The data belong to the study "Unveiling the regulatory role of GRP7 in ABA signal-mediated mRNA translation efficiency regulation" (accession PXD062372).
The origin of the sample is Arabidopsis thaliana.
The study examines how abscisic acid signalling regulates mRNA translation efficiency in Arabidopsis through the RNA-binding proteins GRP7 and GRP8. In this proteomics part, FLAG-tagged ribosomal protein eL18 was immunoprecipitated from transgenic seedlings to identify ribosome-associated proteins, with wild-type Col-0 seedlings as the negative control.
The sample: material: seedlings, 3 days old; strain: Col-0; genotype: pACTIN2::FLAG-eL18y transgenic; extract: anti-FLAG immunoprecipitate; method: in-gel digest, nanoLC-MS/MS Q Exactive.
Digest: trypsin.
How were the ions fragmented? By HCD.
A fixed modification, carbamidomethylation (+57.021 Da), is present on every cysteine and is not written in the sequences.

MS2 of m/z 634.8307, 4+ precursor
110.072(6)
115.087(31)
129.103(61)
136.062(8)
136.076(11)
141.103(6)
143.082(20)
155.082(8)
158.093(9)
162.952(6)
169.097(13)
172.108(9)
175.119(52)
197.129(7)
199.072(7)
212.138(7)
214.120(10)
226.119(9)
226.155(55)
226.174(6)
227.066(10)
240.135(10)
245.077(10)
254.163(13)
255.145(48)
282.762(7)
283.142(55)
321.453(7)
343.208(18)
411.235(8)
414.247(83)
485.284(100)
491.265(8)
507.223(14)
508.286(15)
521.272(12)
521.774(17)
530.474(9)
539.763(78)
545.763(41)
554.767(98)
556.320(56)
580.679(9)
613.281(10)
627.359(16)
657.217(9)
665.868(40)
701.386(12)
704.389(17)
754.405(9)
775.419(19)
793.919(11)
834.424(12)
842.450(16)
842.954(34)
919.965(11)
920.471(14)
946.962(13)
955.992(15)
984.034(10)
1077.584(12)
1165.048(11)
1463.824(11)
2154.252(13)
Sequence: EDTPKPGQPGQAPRPAGPGAAAAAAPR (almost certain)
Mods: none
Formula: C108H174N36O35
Monoisotopic mass: 2535.2942 Da
Precursor error: -0.2 ppm
Share of listed intensity explained: 49%
Bonds covered: 13 of 26
From protein: Small ribosomal subunit protein eS26z (RPS26B, Q8LPJ7)
Location: 106-132
Organism: Arabidopsis thaliana
Neutral mass: 2535.294 Da
Fragment matches: 485.284 = y5, 414.247 = y4, 556.320 = y6, 283.142 = internal-PGQ, 175.119 = y1, 255.145 = y2-NH3, 665.868 = y15^2, 343.208 = y3, 627.359 = y7, 842.450 = y19^2, 508.286 = internal-PKPGQ, 920.471 = b19^2 iso1, 946.962 = b20-NH3^2, 254.163 = y2-H2O, 701.386 = y16^2, 1077.584 = y13, 834.424 = b17-NH3^2, 793.919 = y18^2, 919.965 = b19^2, 245.077 = b2, 214.120 = internal-AAA, 227.066 = b2-H2O, 240.135 = internal-AAP, 172.108 = y3^2, 158.093 = y1-NH3, 226.119 = internal-PAG, 411.235 = internal-KPGQ